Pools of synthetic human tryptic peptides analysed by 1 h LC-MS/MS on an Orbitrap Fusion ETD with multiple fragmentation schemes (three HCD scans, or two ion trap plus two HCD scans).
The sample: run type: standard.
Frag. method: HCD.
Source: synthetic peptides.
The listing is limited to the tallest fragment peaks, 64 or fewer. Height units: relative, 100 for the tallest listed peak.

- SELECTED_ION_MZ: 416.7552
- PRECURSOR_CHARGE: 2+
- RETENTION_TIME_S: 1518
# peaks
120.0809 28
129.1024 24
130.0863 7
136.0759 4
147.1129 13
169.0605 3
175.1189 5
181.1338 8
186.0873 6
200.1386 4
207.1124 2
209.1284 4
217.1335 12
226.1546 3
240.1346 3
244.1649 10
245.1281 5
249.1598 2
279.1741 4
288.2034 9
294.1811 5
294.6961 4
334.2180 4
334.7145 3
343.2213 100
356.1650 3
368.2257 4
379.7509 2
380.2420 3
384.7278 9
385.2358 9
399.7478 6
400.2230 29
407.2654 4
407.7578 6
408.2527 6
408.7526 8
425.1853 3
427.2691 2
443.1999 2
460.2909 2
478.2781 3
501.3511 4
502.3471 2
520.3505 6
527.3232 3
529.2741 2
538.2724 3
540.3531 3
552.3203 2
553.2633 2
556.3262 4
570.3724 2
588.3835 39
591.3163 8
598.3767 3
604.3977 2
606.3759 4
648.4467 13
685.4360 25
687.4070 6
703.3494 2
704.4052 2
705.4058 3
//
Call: FPSVRVK (strong)
Precursor mass error: -1.0 ppm; Share of listed intensity explained: 52%
Fragment matches: 120.0809 (imm. F), 129.1024 (y1-H2O+), 130.0863 (y1-NH3+), 147.1129 (y1+), 217.1335 (a2+), 245.1281 (b2+), 294.6961 (y5++), 334.2180 (y6-H2O++), 343.2213 (y6++), 501.3511 (y4+), 570.3724 (y5-H2O+), 588.3835 (y5+), 685.4360 (y6+)